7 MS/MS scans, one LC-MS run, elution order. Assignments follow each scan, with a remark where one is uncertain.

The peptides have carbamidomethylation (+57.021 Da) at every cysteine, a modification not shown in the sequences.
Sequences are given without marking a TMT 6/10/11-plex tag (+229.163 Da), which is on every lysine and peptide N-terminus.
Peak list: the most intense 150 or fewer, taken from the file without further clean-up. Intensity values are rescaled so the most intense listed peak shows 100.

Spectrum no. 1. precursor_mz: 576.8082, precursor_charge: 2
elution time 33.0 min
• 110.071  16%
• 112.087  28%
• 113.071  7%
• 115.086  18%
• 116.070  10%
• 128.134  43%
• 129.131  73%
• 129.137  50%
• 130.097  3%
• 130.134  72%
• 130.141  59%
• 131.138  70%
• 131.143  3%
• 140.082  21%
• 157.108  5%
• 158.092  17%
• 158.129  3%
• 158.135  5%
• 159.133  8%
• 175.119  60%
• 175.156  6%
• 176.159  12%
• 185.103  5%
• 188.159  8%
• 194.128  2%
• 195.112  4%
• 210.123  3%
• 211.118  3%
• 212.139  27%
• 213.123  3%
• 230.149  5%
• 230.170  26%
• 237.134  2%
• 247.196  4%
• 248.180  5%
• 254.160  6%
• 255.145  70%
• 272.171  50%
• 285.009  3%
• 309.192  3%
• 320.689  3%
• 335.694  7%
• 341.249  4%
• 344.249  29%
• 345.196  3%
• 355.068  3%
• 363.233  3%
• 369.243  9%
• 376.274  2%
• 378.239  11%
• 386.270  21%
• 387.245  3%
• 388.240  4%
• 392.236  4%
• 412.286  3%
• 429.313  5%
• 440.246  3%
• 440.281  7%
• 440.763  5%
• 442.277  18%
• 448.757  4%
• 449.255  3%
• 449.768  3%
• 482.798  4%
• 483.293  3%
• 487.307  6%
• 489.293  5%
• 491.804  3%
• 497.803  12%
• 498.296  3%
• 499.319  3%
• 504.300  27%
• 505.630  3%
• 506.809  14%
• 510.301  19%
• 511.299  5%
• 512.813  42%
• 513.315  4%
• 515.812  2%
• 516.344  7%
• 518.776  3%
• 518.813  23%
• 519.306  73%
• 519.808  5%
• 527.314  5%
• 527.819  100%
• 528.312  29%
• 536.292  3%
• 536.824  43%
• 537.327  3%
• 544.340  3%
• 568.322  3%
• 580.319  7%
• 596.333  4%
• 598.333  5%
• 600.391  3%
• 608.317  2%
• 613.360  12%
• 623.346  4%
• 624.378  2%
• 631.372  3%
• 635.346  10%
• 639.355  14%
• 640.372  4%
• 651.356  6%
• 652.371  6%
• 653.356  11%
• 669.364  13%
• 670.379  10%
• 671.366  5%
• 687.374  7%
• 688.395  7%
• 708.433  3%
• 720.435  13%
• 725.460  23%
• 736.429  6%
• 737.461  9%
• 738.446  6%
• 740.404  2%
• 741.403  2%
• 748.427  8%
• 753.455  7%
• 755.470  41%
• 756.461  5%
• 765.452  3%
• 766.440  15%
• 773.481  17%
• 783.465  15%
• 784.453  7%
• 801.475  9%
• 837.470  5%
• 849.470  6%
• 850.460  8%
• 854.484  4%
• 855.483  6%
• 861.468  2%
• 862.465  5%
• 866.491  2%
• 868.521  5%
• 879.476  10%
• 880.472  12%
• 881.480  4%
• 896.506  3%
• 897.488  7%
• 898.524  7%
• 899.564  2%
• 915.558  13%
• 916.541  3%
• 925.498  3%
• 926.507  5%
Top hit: RASS[Phospho]GLPR - high, 95% or RAS[Phospho]SGLPR - very low, 5%
The doubt is over which residue is modified.
Source protein: Stomatin-like protein 2, mitochondrial (STOML2, Q9UJZ1); Precursor neutral mass: 1151.602 Da; Order not shown by the fragments: A2-S3, G5-L6
Fragment annotation (first sequence):
| m/z | ion |
|---|---|
| 112.087 | R-NH3 immonium |
| 128.134 | tag reporter |
| 129.131 | tag reporter |
| 129.137 | tag reporter |
| 130.134 | tag reporter |
| 130.141 | tag reporter |
| 131.138 | tag reporter |
| 131.143 | tag reporter |
| 157.108 | y1-H2O |
| 158.092 | y1-NH3 |
| 175.119 | y1 |
| 230.170 | whole tag |
| 254.160 | y2-H2O |
| 255.145 | y2-NH3 |
| 272.171 | y2 |
| 335.694 | b5-H3PO4^2 |
| 386.270 | b1 |
| 392.236 | b6-H3PO4^2 |
| 429.313 | a2 |
| 440.281 | b2-NH3 |
| 440.763 | b7-H3PO4^2 |
| 442.277 | y4 |
| 516.344 | a3 |
| 527.314 | b3-NH3 |
| 527.819 | precursor-H3PO4^2 |
| 544.340 | b3 |
| 598.333 | y6-H3PO4 |
| 613.360 | b4-H3PO4 |
| 669.364 | y7-H3PO4 |
| 670.379 | b5-H3PO4 |
| 783.465 | b6-H3PO4 |

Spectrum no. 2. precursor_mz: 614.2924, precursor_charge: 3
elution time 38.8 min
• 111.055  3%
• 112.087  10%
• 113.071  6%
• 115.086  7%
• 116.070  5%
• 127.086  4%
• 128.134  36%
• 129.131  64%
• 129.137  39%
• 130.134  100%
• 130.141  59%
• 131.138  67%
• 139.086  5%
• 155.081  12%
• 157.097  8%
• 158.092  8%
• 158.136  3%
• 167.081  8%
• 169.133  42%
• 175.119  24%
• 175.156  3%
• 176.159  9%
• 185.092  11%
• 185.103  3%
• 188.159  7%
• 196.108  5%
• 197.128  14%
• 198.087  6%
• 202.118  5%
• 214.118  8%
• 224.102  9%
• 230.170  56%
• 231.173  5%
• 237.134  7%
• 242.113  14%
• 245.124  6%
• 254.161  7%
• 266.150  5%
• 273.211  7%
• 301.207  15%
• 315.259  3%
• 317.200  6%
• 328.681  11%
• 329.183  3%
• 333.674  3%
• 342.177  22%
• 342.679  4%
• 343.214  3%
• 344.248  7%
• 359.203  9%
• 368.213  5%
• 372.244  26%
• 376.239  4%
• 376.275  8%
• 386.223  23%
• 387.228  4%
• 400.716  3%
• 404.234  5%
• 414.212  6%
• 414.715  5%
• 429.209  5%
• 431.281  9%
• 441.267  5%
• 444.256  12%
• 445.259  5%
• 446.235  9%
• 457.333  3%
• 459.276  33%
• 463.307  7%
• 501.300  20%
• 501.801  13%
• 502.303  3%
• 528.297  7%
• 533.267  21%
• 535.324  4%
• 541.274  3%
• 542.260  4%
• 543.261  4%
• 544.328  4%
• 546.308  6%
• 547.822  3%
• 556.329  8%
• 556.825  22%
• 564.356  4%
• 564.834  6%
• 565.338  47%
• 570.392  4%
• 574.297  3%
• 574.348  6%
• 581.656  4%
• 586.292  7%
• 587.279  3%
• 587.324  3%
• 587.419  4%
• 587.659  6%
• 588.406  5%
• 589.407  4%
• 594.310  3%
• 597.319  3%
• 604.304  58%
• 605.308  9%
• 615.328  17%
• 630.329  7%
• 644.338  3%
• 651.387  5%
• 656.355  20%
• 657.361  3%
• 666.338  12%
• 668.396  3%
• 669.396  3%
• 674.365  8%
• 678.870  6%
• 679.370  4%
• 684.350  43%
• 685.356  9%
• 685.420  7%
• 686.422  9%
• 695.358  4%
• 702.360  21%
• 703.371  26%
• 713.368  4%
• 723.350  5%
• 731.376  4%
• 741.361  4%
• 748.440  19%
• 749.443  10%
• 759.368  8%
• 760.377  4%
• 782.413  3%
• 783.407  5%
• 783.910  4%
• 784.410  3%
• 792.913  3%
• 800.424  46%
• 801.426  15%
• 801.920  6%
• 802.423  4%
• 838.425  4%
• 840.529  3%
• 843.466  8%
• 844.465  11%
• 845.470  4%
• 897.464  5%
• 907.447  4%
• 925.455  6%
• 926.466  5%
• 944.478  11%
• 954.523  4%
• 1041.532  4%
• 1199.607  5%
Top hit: AASSSS[Phospho]PGSPVASSPSR - low, 50% or AASSS[Phospho]SPGSPVASSPSR - low, 45%
The doubt is over which residue is modified.
Source protein: Golgi-specific brefeldin A-resistance guanine nucleotide exchange factor 1 (GBF1, Q92538); Precursor neutral mass: 1839.855 Da
Fragment annotation (first sequence):
| m/z | ion |
|---|---|
| 112.087 | R-NH3 immonium |
| 128.134 | tag reporter |
| 129.131 | tag reporter |
| 129.137 | tag reporter |
| 130.134 | tag reporter |
| 130.141 | tag reporter |
| 131.138 | tag reporter |
| 158.092 | y1-NH3 |
| 175.119 | y1 |
| 224.102 | internal PGS-H2O |
| 230.170 | whole tag |
| 231.173 | whole tag+i |
| 242.113 | internal PGS |
| 245.124 | y2-NH3 |
| 273.211 | a1 |
| 301.207 | b1 |
| 342.177 | y3-NH3 |
| 344.248 | a2 |
| 359.203 | y3 |
| 372.244 | b2 |
| 400.716 | y8^2 |
| 429.209 | y4-NH3 |
| 431.281 | a3 |
| 441.267 | b3-H2O |
| 446.235 | y4 |
| 459.276 | b3 |
| 528.297 | b4-H2O |
| 533.267 | y5 |
| 546.308 | b4 |
| 586.292 | y6-H2O |
| 587.279 | y6-NH3 |
| 604.304 | y6 |
| 605.308 | y6+i |
| 702.360 | b6-H3PO4 |
| 703.371 | y7 |
| 782.413 | y8-H2O |
| 800.424 | y8 |
| 801.426 | y8+i |
| 802.423 | y8+2i |
| 944.478 | y10 |
| 1041.532 | y11 |

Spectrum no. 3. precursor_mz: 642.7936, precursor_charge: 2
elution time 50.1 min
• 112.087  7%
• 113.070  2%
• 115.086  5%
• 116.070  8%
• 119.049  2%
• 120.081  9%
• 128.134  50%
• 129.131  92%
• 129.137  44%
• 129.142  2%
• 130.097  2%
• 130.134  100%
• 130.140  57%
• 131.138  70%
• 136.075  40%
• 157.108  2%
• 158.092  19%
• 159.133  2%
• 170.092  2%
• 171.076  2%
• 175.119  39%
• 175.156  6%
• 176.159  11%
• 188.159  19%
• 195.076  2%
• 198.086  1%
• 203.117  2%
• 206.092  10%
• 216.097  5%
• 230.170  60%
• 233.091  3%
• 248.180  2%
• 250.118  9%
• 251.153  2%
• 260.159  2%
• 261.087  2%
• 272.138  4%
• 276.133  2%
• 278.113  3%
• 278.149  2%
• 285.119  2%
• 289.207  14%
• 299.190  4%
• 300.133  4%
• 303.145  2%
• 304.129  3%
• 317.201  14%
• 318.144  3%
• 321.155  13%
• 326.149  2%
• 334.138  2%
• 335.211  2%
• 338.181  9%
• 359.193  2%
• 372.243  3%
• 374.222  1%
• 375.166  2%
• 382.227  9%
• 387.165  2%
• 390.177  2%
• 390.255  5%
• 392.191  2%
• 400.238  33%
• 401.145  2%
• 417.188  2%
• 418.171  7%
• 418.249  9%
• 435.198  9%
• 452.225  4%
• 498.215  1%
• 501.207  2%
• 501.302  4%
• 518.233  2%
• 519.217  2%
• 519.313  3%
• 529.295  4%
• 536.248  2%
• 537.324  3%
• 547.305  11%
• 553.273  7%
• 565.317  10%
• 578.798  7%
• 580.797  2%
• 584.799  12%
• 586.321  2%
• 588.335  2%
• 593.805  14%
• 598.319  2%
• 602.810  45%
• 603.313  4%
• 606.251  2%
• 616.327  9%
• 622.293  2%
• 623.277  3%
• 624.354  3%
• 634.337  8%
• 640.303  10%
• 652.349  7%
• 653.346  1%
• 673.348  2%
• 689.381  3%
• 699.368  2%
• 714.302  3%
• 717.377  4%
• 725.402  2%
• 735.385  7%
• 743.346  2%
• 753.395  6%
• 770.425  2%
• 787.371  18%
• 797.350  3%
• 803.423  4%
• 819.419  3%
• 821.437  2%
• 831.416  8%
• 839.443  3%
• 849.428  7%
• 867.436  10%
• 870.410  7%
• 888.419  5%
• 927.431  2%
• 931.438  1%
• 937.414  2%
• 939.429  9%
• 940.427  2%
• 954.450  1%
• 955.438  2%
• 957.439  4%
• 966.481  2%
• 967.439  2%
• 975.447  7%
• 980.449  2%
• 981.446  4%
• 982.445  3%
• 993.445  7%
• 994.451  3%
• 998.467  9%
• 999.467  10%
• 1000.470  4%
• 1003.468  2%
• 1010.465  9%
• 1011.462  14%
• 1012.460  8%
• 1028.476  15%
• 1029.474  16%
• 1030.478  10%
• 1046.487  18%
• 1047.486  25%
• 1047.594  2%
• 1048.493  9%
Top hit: ST[Phospho]FSTNYR - moderate, 80% or S[Phospho]TFSTNYR - very low, 20%
The doubt is over which residue is modified.
Source protein: Keratin, type I cytoskeletal 18 (KRT18, P05783); Precursor neutral mass: 1283.573 Da
Fragment annotation (first sequence):
| m/z | ion |
|---|---|
| 112.087 | R-NH3 immonium |
| 120.081 | F immonium |
| 128.134 | tag reporter |
| 129.131 | tag reporter |
| 129.137 | tag reporter |
| 129.142 | tag reporter |
| 130.134 | tag reporter |
| 130.140 | tag reporter |
| 131.138 | tag reporter |
| 136.075 | Y immonium |
| 157.108 | y1-H2O |
| 158.092 | y1-NH3 |
| 175.119 | y1 |
| 230.170 | whole tag |
| 289.207 | a1 |
| 317.201 | b1 |
| 321.155 | y2-NH3 |
| 338.181 | y2 |
| 400.238 | b2-H3PO4 |
| 435.198 | y3-NH3 |
| 452.225 | y3 |
| 498.215 | b2 |
| 536.248 | y4-NH3 |
| 547.305 | b3-H3PO4 |
| 553.273 | y4 |
| 593.805 | precursor-H3PO4^2 |
| 622.293 | y5-H2O |
| 623.277 | y5-NH3 |
| 634.337 | b4-H3PO4 |
| 640.303 | y5 |
| 714.302 | b4-H2O |
| 735.385 | b5-H3PO4 |
| 787.371 | y6 |
| 849.428 | b6-H3PO4 |
| 870.410 | y7-H3PO4 |

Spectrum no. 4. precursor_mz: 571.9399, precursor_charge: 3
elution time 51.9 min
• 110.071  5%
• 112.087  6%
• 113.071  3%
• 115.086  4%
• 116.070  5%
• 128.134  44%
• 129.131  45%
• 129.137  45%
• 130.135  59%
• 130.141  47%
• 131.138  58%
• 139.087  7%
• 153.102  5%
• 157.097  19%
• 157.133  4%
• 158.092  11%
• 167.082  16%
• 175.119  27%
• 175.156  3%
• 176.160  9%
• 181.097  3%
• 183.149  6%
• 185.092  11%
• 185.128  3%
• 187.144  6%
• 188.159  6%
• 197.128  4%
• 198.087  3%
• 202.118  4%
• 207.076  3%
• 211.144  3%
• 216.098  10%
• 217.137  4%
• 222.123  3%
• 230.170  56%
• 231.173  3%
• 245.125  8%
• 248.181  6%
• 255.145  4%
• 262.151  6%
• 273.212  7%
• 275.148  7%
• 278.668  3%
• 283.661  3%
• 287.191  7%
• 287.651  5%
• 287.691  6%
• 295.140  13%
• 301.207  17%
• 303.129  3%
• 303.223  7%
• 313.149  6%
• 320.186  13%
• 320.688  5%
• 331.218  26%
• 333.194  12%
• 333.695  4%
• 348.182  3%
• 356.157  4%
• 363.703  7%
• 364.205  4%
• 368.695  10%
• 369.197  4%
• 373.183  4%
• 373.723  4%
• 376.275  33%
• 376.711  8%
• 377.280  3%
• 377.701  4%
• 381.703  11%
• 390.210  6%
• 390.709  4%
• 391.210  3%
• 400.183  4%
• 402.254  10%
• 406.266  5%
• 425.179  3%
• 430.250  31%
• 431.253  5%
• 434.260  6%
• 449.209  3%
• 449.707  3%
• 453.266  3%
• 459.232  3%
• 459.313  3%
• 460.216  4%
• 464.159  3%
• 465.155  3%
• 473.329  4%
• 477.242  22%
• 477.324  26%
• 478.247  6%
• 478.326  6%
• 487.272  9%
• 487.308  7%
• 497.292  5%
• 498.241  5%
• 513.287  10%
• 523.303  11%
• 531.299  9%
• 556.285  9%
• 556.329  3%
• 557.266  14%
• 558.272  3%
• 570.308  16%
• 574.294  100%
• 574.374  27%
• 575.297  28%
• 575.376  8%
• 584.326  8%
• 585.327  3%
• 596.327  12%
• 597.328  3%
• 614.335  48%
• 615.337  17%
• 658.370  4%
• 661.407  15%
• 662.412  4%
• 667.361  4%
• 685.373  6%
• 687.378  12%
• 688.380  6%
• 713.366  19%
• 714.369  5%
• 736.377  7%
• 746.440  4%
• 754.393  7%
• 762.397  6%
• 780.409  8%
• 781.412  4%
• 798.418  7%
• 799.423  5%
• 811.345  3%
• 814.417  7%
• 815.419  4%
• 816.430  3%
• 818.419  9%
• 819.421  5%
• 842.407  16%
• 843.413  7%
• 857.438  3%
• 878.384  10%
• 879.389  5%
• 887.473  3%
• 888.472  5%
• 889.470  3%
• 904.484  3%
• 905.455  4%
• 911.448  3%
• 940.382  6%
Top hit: AETT[Phospho]PSMIPSQSR - high, 95%
Source protein: CXADR-like membrane protein (CLMP, Q9H6B4); Precursor neutral mass: 1712.798 Da; Order not shown by the fragments: T4-P5
Fragment annotation:
| m/z | ion |
|---|---|
| 112.087 | R-NH3 immonium |
| 128.134 | tag reporter |
| 129.131 | tag reporter |
| 129.137 | tag reporter |
| 130.135 | tag reporter |
| 130.141 | tag reporter |
| 131.138 | tag reporter |
| 158.092 | y1-NH3 |
| 175.119 | y1 |
| 230.170 | whole tag |
| 231.173 | whole tag+i |
| 245.125 | y2-NH3 |
| 262.151 | y2 |
| 273.212 | a1 |
| 287.651 | y5^2 |
| 295.140 | internal PSQ-H2O |
| 301.207 | b1 |
| 303.129 | internal SQS |
| 313.149 | internal PSQ |
| 373.183 | y3-NH3 |
| 390.210 | y3 |
| 391.210 | y3+i |
| 400.183 | internal PSQS |
| 402.254 | a2 |
| 430.250 | b2 |
| 431.253 | b2+i |
| 459.232 | y4-H2O |
| 460.216 | y4-NH3 |
| 477.242 | y4 |
| 478.247 | y4+i |
| 513.287 | b3-H2O |
| 531.299 | b3 |
| 556.285 | y5-H2O |
| 557.266 | y5-NH3 |
| 558.272 | y5-NH3+i |
| 574.294 | y5 |
| 575.297 | y5+i |
| 614.335 | b4-H3PO4 |
| 615.337 | b4-H3PO4+i |
| 687.378 | y6 |
| 688.380 | y6+i |
| 798.418 | b6-H3PO4 |
| 799.423 | b6-H3PO4+i |
| 818.419 | y7 |
| 819.421 | y7+i |
| 878.384 | b6-H2O |
| 879.389 | b6-H2O+i |
| 905.455 | y8 |

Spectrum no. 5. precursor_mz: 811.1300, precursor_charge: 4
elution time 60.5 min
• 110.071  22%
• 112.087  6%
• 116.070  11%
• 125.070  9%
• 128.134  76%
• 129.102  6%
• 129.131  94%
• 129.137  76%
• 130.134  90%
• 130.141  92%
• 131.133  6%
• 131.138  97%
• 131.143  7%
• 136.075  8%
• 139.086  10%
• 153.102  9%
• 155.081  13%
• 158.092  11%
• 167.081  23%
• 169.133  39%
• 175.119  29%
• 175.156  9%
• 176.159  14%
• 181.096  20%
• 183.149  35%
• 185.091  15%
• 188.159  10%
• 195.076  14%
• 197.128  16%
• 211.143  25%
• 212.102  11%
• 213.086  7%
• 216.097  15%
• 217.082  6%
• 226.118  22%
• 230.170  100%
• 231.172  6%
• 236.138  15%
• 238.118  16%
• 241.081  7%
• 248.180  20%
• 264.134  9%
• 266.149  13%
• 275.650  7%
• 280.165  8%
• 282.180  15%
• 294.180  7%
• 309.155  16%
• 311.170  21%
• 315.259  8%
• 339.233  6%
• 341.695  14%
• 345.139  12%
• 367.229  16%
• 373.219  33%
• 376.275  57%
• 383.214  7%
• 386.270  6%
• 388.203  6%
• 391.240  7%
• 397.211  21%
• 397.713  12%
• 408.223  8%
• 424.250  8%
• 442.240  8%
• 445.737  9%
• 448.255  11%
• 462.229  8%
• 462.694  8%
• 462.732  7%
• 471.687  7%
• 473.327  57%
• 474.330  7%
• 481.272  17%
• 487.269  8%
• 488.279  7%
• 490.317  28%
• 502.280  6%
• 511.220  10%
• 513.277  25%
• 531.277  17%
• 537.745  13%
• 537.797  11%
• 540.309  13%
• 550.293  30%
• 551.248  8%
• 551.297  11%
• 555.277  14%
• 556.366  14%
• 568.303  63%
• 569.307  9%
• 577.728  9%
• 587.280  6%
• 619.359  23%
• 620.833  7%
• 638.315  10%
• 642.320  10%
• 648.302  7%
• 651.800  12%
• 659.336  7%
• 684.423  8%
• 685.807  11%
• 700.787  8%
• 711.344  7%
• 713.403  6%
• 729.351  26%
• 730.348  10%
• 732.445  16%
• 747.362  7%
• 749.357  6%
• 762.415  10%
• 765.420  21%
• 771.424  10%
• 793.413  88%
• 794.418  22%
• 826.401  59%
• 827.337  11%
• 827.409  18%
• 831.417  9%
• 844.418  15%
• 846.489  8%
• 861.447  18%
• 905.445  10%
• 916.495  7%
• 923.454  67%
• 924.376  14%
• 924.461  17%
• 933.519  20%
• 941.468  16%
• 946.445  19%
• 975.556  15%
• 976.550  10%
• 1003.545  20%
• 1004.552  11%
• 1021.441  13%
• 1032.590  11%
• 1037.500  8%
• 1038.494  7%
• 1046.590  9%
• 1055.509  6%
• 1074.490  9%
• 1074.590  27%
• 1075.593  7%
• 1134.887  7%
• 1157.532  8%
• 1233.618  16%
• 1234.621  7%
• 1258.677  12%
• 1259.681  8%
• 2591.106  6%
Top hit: HGGSPQPLATT[Phospho]PLSQEPVNPPSEAS[Phospho]PTR - moderate, 65% or HGGSPQPLATTPLS[Phospho]QEPVNPPSEAS[Phospho]PTR - very low, 20% or HGGSPQPLAT[Phospho]TPLSQEPVNPPSEAS[Phospho]PTR - very low, 15%
The doubt is over which residue is modified.
Source protein: Serine/arginine repetitive matrix protein 2 (SRRM2, Q9UQ35); Precursor neutral mass: 3240.491 Da
Fragment annotation (first sequence):
| m/z | ion |
|---|---|
| 110.071 | H immonium |
| 112.087 | R-NH3 immonium |
| 128.134 | tag reporter |
| 129.131 | tag reporter |
| 129.137 | tag reporter |
| 130.134 | tag reporter |
| 130.141 | tag reporter |
| 131.133 | tag reporter |
| 131.138 | tag reporter |
| 131.143 | tag reporter |
| 158.092 | y1-NH3 |
| 175.119 | y1 |
| 230.170 | whole tag |
| 231.172 | whole tag+i |
| 275.650 | b4-H2O^2 |
| 282.180 | internal PLA |
| 309.155 | internal NPP |
| 311.170 | internal PVN |
| 339.233 | a1 |
| 345.139 | internal SQE |
| 367.229 | b1 |
| 373.219 | y3 |
| 388.203 | b6-H2O^2 |
| 397.211 | b6^2 |
| 397.713 | b6^2+i |
| 408.223 | internal PVNP |
| 424.250 | b2 |
| 442.240 | y4-H3PO4 |
| 445.737 | b7^2 |
| 462.229 | y9-H3PO4^2 |
| 462.694 | y8^2 |
| 462.732 | y9-H3PO4^2+i |
| 481.272 | b3 |
| 502.280 | b8^2 |
| 511.220 | y9^2 |
| 513.277 | y5-H3PO4 |
| 537.797 | b9^2 |
| 540.309 | a4 |
| 550.293 | b4-H2O |
| 551.297 | b4-H2O+i |
| 555.277 | internal PLSQE |
| 568.303 | b4 |
| 569.307 | b4+i |
| 642.320 | y6-H3PO4 |
| 729.351 | y7-H3PO4 |
| 730.348 | y7-H3PO4+i |
| 765.420 | a6 |
| 793.413 | b6 |
| 794.418 | b6+i |
| 826.401 | y8-H3PO4 |
| 827.409 | y8-H3PO4+i |
| 923.454 | y9-H3PO4 |
| 924.376 | y8 |
| 924.461 | y9-H3PO4+i |
| 975.556 | a8 |
| 1003.545 | b8 |
| 1004.552 | b8+i |
| 1021.441 | y9 |
| 1037.500 | y10-H3PO4 |
| 1038.494 | y10-H3PO4+i |
| 1046.590 | a9 |
| 1074.590 | b9 |
| 1075.593 | b9+i |
| 1233.618 | y12-H3PO4 |
| 1234.621 | y12-H3PO4+i |
| 1258.677 | b11-H3PO4 |
| 1259.681 | b11-H3PO4+i |

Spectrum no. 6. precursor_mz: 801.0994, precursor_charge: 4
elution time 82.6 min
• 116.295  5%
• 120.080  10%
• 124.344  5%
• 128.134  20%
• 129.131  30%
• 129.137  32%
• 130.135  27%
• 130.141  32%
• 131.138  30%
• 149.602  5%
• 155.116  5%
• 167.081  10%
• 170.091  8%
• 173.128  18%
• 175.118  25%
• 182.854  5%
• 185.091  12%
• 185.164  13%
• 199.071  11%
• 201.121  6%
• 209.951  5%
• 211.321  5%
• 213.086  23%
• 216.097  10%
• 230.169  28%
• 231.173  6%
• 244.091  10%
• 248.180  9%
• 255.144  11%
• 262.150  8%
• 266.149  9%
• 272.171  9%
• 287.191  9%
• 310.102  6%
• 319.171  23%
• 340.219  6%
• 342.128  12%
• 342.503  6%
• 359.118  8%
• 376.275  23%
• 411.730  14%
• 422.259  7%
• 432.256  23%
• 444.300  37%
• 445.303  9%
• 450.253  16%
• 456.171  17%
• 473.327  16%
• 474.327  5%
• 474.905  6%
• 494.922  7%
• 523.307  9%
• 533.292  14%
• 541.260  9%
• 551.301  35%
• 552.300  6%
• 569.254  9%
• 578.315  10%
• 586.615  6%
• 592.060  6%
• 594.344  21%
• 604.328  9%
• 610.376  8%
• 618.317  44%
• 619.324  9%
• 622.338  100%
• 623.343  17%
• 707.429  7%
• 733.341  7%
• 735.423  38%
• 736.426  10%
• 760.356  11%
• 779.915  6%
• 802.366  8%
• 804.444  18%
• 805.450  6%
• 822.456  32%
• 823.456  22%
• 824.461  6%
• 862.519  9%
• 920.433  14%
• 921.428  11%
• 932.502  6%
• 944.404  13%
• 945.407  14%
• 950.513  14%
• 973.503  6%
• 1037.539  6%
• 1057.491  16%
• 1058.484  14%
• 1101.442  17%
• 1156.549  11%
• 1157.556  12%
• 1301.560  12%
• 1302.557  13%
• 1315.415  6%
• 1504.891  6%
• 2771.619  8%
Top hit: GYTALSQSPDENLVSLDS[Phospho]DS[Phospho]DGELGSR - very low, 25% or GYTALSQSPDENLVS[Phospho]LDS[Phospho]DSDGELGSR - very low, 25% or GYTALSQS[Phospho]PDENLVS[Phospho]LDSDSDGELGSR - very low, 20% or GYTALSQS[Phospho]PDENLVSLDS[Phospho]DSDGELGSR - very low, 10%
The doubt is over which residue is modified.
Source protein: Protein FAM219B (FAM219B, Q5XKK7); Precursor neutral mass: 3200.368 Da
Fragment annotation (first sequence):
| m/z | ion |
|---|---|
| 128.134 | tag reporter |
| 129.131 | tag reporter |
| 129.137 | tag reporter |
| 130.135 | tag reporter |
| 130.141 | tag reporter |
| 131.138 | tag reporter |
| 167.081 | internal SP-H2O |
| 173.128 | internal LS-CO |
| 175.118 | y1 |
| 185.091 | internal SP |
| 201.121 | internal LS |
| 213.086 | internal PD |
| 216.097 | internal SQ |
| 230.169 | whole tag |
| 231.173 | whole tag+i |
| 244.091 | internal EN |
| 262.150 | y2 |
| 287.191 | b1 |
| 319.171 | y3 |
| 342.128 | internal PDE |
| 359.118 | internal DEN |
| 422.259 | a2 |
| 432.256 | y4 |
| 450.253 | b2 |
| 456.171 | internal PDEN |
| 523.307 | a3 |
| 533.292 | b3-H2O |
| 551.301 | b3 |
| 552.300 | b3+i |
| 569.254 | internal PDENL |
| 594.344 | a4 |
| 604.328 | b4-H2O |
| 618.317 | y6 |
| 619.324 | y6+i |
| 622.338 | b4 |
| 623.343 | b4+i |
| 707.429 | a5 |
| 733.341 | y7 |
| 735.423 | b5 |
| 736.426 | b5+i |
| 804.444 | b6-H2O |
| 805.450 | b6-H2O+i |
| 822.456 | b6 |
| 823.456 | b6+i |
| 824.461 | b6+2i |
| 932.502 | b7-H2O |
| 950.513 | b7 |
| 1037.539 | b8 |

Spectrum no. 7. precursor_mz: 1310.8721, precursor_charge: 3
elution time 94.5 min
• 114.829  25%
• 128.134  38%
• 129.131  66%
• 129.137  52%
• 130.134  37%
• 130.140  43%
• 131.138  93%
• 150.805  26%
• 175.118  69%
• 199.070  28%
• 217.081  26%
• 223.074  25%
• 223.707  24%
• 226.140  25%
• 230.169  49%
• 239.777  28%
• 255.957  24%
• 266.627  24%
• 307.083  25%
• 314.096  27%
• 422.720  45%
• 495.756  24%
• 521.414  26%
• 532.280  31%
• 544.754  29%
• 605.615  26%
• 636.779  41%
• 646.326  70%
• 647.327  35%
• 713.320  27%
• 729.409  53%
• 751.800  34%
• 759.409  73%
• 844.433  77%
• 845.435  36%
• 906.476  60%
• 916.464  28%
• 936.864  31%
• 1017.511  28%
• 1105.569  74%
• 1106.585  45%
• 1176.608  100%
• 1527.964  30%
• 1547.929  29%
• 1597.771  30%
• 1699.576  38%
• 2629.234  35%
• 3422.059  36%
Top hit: VREDDEDS[Phospho]DDDGSDEEIDES[Phospho]LAAQFLNSGNVR - low, 55% or VREDDEDS[Phospho]DDDGS[Phospho]DEEIDESLAAQFLNSGNVR - very low, 35%
The doubt is over which residue is modified.
Source protein: E3 ubiquitin-protein ligase TRIP12 (TRIP12, Q14669); Precursor neutral mass: 3929.594 Da
Fragment annotation (first sequence):
| m/z | ion |
|---|---|
| 128.134 | tag reporter |
| 129.131 | tag reporter |
| 129.137 | tag reporter |
| 130.134 | tag reporter |
| 130.140 | tag reporter |
| 131.138 | tag reporter |
| 175.118 | y1 |
| 230.169 | whole tag |
| 422.720 | b5^2 |
| 532.280 | y5 |
| 544.754 | b7^2 |
| 636.779 | b9-H3PO4^2 |
| 646.326 | y6 |
| 647.327 | y6+i |
| 729.409 | b4 |
| 751.800 | b11-H3PO4^2 |
| 759.409 | y7 |
| 844.433 | b5 |
| 845.435 | b5+i |
| 906.476 | y8 |
| 1017.511 | y9-NH3 |
| 1105.569 | y10 |
| 1176.608 | y11 |

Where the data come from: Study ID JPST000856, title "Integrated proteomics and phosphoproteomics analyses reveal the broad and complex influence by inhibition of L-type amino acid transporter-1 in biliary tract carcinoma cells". This sample is of Homo sapiens origin. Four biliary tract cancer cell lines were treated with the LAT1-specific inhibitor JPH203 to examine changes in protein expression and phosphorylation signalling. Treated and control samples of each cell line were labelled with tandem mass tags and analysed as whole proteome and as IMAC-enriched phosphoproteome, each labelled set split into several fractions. Sample conditions: strain: KKU-100; material: biliary tract cancer cells; extract: IMAC phosphopeptide enrichment. Peptides were generated by digestion with trypsin. Which instrument? Q Exactive.